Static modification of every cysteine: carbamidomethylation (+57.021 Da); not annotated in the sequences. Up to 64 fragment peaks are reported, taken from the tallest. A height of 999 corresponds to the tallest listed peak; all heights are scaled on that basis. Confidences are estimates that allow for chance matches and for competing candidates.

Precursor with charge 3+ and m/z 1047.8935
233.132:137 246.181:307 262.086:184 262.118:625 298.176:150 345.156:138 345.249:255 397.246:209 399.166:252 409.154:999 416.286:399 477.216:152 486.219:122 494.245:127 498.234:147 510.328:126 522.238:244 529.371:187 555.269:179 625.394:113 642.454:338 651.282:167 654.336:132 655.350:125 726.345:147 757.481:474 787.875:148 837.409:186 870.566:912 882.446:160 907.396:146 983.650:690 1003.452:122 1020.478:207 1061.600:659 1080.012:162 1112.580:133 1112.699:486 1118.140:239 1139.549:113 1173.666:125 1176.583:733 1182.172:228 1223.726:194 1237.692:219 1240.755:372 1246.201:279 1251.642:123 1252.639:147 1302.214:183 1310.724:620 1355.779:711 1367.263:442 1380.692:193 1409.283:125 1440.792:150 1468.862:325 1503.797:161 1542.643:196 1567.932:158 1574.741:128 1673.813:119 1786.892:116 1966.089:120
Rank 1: FNM(ox)IEQQIRPWDVLDQEILDLLAVVK (confidence 0.99)
Modified residues: oxidation on M3 | Formula: C143H229N35O42S | Monoisotopic mass: 3140.6580 Da | Error: +0.2 ppm | Share of listed intensity explained: 86% | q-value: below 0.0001 | Precursor neutral mass: 3140.659 Da | Order not fixed by the main ion series: F1-N2, P10-D12, V25-K26
Peaks accounted for: y2 = 246.18, y3 = 345.25, y4 = 416.29, y5 = 529.37, y6 = 642.45, y7 = 757.48, y8 = 870.57, y9 = 983.65, y10 = 1112.70, y11 = 1240.76, y12 = 1355.78, y13 = 1468.86, y14 = 1567.93, y17 = 1966.09, y18 2+ = 1061.60, y19 2+ = 1118.14, y20 2+ = 1182.17, y21 2+ = 1246.20, y22 2+ = 1310.72, y23 2+ = 1367.26, y24 2+ = 1440.79, b2 = 262.12, b3 = 409.15, b4 = 522.24, b5 = 651.28, b7 = 907.40, b8 = 1020.48, b9 = 1176.58, b12 = 1574.74, b12 2+ = 787.88, b13 = 1673.81, b13 2+ = 837.41, b14 = 1786.89, b17 2+ = 1080.01, y11-NH3 = 1223.73, y20-NH3 2+ = 1173.67, y21-NH3 2+ = 1237.69, y22-NH3 2+ = 1302.21, b3-CH4SO = 345.16, b8-NH3 = 1003.45, b9-CH4SO = 1112.58, a4 = 494.25, internal-NM(ox) = 262.09, internal-PWD = 399.17, internal-LDQE = 486.22, internal-PWDV = 498.23, internal-RPWD = 555.27, internal-PWDVLD = 726.35

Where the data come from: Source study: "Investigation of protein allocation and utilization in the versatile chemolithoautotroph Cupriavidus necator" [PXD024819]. Material from Cupriavidus necator H16 was analysed. Conditions of this sample: strain: H16 (DSM 428); genome: GCA_000009285.2; material: whole cells; setting: chemostat steady state; medium: minimal medium, ammonium limitation (fructose carbon source); dilution rate: 0.20 per hour. Cleaved with trypsin. Mass spectrometer Q Exactive HF, fragmentation HCD.